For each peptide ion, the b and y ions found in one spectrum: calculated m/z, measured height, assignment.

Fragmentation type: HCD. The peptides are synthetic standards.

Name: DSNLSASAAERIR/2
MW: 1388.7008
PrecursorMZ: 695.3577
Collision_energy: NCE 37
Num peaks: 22
175.119 31 y1
203.066 11 b2
288.203 6 y2
317.109 19 b3
358.214 1 y6(2+)
401.730 2 y7(2+)
430.193 4 b4
437.249 2 y8(2+)
444.304 9 y3
480.765 8 y9(2+)
517.225 2 b5
537.307 12 y10(2+)
573.347 2 y4
594.328 7 y11(2+)
637.844 100 y12(2+)
644.384 3 y5
715.421 4 y6
802.453 10 y7
873.490 11 y8
960.522 22 y9
1073.606 3 y10
1102.512 4 b11

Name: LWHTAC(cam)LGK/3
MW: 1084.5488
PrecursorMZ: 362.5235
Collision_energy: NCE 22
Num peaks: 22
147.113 6 y1
159.113 1 y3(2+)
204.134 8 y2
219.118 1 b3(2+)
239.128 1 y4(2+)
269.642 2 b4(2+)
274.647 1 y5(2+)
300.171 1 b2
305.161 2 b5(2+)
317.218 7 y3
325.171 1 y6(2+)
393.700 23 y7(2+)
437.230 4 b3
441.718 1 b7(2+)
477.249 13 y4
486.740 100 y8(2+)
538.277 1 b4
548.286 6 y5
609.314 1 b5
649.334 21 y6
769.345 4 b6
786.393 4 y7

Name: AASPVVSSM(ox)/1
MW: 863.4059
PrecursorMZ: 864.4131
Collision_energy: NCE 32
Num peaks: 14
143.081 4 b2
166.053 43 y1
230.114 16 b3
253.085 70 y2
327.166 19 b4
340.117 52 y3
426.235 100 b5
439.186 65 y4
525.303 57 b6
538.254 3 y5
612.335 15 b7
635.307 79 y6
699.367 4 b8
722.339 15 y7

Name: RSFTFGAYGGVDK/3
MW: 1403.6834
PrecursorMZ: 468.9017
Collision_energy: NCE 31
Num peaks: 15
147.113 41 y1
262.140 29 y2
319.661 14 y6(2+)
320.166 3 b5(2+)
361.208 4 y3
391.209 15 b3
418.230 15 y4
475.251 100 y5
492.257 68 b4
638.314 83 y6
639.325 42 b5
696.346 72 b6
709.352 19 y7
766.373 42 y8
767.383 64 b7

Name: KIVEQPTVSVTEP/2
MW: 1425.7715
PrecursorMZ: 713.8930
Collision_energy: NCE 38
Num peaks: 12
116.071 100 y1
242.186 5 b2
245.113 1 y2
341.255 8 b3
398.732 6 b7(2+)
448.266 3 b8(2+)
491.782 3 b9(2+)
598.356 27 b5
796.456 14 b7
895.525 16 b8
982.557 11 b9
1081.625 3 b10

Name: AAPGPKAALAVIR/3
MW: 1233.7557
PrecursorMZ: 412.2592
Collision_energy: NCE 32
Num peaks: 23
143.081 21 b2
175.119 31 y1
194.139 3 y3(2+)
229.658 1 y4(2+)
240.134 7 b3
261.655 6 b6(2+)
286.200 3 y5(2+)
288.203 33 y2
387.271 51 y3
421.285 7 y8(2+)
458.309 100 y4
469.811 17 y9(2+)
498.322 29 y10(2+)
522.303 26 b6
546.848 54 y11(2+)
571.393 24 y5
593.341 13 b7
642.430 28 y6
664.378 10 b8
713.467 48 y7
841.562 11 y8
938.615 5 y9
995.636 6 y10

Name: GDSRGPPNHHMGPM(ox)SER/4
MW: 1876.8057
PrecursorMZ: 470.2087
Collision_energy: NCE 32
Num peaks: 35
173.056 7 b2
175.119 25 y1
237.109 5 b5(2+)
285.635 31 b6(2+)
304.162 14 y2
318.145 36 y5(2+)
334.162 5 b7(2+)
346.655 9 y6(2+)
352.497 3 b10(3+)
391.194 99 y3
396.177 5 b11(3+)
412.175 5 y7(2+)
415.184 19 b12(3+)
416.189 12 b4
447.535 4 b13(3+)
459.712 9 b9(2+)
473.210 65 b5
480.705 16 y8(2+)
496.547 2 b14(3+)
528.242 44 b10(2+)
538.229 24 y4
549.234 15 y9(2+)
569.260 18 y15(3+)
570.263 9 b6
593.762 11 b11(2+)
606.256 9 y10(2+)
607.602 5 y16(3+)
622.273 100 b12(2+)
635.282 13 y5
654.782 24 y11(2+)
692.303 22 y6
781.359 10 b8
823.344 15 y7
918.418 21 b9
960.403 7 y8

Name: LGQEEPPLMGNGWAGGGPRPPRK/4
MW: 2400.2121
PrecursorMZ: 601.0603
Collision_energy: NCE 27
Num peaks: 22
147.113 9 y1
171.113 2 b2
299.171 9 b3
428.214 8 b4
461.272 18 y9(2+)
496.791 44 y10(2+)
513.265 14 y15(3+)
557.257 25 b5
583.311 11 y17(3+)
589.831 24 y11(2+)
615.662 72 y18(3+)
618.341 57 y12(2+)
654.309 33 b6
675.363 35 y13(2+)
703.874 100 y14(2+)
744.376 6 y21(3+)
751.362 14 b7
752.376 9 b22(3+)
769.394 52 y15(2+)
825.936 10 y16(2+)
864.446 50 b8
995.487 9 b9

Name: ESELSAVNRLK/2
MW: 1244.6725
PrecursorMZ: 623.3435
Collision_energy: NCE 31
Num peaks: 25
147.113 5 y1
217.082 12 b2
260.197 3 y2
315.208 1 y5(2+)
346.124 26 b3
350.727 2 y6(2+)
394.243 7 y7(2+)
416.298 4 y3
450.785 11 y8(2+)
459.209 3 b4
493.749 1 b9(2+)
515.306 9 y9(2+)
530.341 22 y4
546.241 2 b5
558.822 11 y10(2+)
617.278 1 b6
629.409 28 y5
700.446 41 y6
716.346 1 b7
787.478 100 y7
900.562 29 y8
986.490 3 b9
1029.605 9 y9
1099.574 3 b10
1116.637 1 y10